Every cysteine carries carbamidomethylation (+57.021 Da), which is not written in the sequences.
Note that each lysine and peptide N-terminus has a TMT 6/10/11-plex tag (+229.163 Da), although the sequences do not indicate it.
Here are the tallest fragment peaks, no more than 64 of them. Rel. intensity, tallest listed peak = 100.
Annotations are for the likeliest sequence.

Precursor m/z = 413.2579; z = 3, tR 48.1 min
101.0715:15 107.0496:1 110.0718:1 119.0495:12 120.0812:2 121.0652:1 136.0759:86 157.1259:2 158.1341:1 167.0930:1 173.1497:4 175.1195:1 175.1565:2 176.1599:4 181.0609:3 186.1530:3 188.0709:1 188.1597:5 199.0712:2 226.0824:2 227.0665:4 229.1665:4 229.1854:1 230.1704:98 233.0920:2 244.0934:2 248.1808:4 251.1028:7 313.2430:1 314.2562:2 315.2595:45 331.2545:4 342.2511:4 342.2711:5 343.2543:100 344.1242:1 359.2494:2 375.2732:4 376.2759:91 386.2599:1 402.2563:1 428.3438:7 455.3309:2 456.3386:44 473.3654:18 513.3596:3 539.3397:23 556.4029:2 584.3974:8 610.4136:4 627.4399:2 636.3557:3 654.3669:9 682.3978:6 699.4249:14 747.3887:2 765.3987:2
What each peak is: 376.2759 is y1, 539.3397 is y2, 343.2543 is b1, 456.3386 is b2, 513.3596 is b3, 699.4249 is b5, 359.2494 is y1-17, 765.3987 is y5-17, 315.2595 is a1, 428.3438 is a2, 226.0824 is GEG-18 internal, 244.0934 is GEG internal, 136.0759 is imm Y, 230.1704 is intact tag
Top hit: LLGEGYK - 0.90
Elemental formula: C52[13C]8H98N10[15N]2O15; Calculated mass: 1236.7484 Da; Error: +2.8 ppm; Intensity explained: 76%; Cleavages seen: 5 of 6; Source protein: Platelet-derived growth factor receptor beta (Pdgfrb, P05622); Location: 960-966; Taxon: Mus musculus; Measured neutral mass: 1236.752 Da

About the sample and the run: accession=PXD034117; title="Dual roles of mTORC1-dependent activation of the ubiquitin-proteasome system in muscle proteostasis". The sample derives from Mus musculus. The sample: material: skeletal muscle. Digestion was done with trypsin. The measurements were made on Q Exactive HF.